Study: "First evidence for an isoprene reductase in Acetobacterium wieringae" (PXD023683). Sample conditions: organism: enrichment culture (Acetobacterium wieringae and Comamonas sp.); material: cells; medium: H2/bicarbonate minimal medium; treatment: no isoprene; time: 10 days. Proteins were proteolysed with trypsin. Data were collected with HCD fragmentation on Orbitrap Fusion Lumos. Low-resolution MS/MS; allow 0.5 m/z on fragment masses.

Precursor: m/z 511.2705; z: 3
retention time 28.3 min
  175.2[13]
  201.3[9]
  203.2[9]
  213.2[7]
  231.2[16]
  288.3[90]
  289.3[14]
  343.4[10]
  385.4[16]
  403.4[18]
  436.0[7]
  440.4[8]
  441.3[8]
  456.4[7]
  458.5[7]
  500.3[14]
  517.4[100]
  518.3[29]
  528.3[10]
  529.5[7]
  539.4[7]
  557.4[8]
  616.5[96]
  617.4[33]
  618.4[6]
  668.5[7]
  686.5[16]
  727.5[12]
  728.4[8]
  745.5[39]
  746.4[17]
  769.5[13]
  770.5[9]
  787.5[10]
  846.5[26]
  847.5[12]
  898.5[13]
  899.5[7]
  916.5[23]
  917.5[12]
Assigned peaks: 175.2 y1 +R; 288.3 y2 +L; 403.4 y3 +D; 517.4 y4 +N; 616.5 y5 +V; 745.5 y6 +E; 846.5 y7 +T; 343.4 b3 +VKD; 456.4 b4 +L; 557.4 b5 +T; 686.5 b6 +E; 787.5 b7 +T; 916.5 b8 +E; 500.3 y4-NH3; 727.5 y6-H2O; 539.4 b5-H2O; 668.5 b6-H2O; 769.5 b7-H2O; 898.5 b8-H2O; 385.4 b7-H2O++ or y3-H2O; 518.3 y4 iso1; 617.4 y5 iso1; 746.4 y6 iso1; 847.5 y7 iso1; 917.5 b8 iso1
Assignment: VKDLTETEVNDLR
Chance of being right: 99%
Elemental formula: C64H110N18O25 | Calculated mass: 1530.7890 Da | Precursor error: +0.5 ppm | Intensity explained: 83% | Bonds covered: 10 of 12 | Stretches of unproven order: V1-D3